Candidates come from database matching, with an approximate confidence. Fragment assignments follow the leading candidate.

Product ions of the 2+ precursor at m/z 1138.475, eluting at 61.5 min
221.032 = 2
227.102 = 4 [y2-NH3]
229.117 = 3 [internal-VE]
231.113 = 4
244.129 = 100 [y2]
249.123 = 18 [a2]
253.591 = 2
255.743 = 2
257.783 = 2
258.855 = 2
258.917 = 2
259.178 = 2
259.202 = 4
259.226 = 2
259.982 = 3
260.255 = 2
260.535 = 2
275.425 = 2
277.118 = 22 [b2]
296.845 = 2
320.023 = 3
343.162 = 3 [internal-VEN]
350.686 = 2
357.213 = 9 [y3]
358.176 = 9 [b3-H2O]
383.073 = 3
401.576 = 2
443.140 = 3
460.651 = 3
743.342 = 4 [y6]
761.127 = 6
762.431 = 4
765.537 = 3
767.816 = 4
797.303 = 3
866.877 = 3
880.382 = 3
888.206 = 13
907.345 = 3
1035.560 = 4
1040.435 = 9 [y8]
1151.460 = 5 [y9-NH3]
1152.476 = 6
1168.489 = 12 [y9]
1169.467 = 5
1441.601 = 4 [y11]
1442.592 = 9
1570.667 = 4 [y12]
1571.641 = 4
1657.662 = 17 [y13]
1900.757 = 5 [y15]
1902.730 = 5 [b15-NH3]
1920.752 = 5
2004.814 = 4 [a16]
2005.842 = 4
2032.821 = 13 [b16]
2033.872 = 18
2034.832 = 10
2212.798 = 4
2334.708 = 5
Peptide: EFVENSEC[Carbamidomethyl]IQC[Carbamidomethyl]HPEC[Carbamidomethyl]LPQ [confident, 99%]
Monoisotopic mass: 2274.9344 Da | Share of listed intensity explained: 59% | Bond coverage: 10 of 17 | Species: Homo sapiens | Order taken from the database: E1-F2, E4-N5, C8-I9, C11-H12, P13-C15, P17-Q18

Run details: The sample under study is from Homo sapiens. Experimental condition: material: cells; genotype: wild type EGFR; treatment: EGF; extract: EGFR immunoprecipitate; method: AP-MS, Q Exactive. Fragmentation was carried out by HCD.